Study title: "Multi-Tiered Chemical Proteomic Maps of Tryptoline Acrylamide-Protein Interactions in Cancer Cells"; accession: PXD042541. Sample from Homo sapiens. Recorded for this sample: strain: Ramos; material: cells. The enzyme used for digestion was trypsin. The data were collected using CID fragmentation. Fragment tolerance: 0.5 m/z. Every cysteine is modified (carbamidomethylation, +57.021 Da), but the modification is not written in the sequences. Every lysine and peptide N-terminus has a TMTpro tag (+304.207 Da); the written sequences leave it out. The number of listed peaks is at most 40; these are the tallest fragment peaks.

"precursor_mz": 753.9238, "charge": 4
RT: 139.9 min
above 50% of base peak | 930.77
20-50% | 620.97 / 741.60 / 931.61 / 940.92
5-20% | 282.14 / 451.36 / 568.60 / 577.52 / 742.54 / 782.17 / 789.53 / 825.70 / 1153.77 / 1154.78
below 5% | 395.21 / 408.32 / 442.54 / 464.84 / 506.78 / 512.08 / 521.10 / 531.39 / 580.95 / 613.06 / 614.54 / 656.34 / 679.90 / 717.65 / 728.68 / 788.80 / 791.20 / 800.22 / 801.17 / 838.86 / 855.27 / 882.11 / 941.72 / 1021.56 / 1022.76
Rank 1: LLPIPDSLPISPDDGQHADIYK, probability 0.90
Mods: only the fixed ones | Precursor error: +6.5 ppm | Matched intensity: 61% | Backbone bonds with an ion: 7 of 21 | Protein: Run domain Beclin-1-interacting and cysteine-rich domain-containing protein (RUBCN, Q92622) | Location: 661-682 | Observed mass: 3011.666 Da | Order not fixed by the main ion series: L1-L2, P3-I4, P5-L8, I10-S11, P12-I20
Fragment ions:
y_1: 451.36
y_2: 614.54
y_11++: 782.17
y_13++: 882.11
y_14++: 930.77
y_14+++: 620.97
b_2: 531.39
b_4: 741.60
b_8: 1153.77
b_7-H2O: 1022.76
b_8-H2O++: 568.60
b_4 iso1: 742.54
b_8 iso1: 1154.78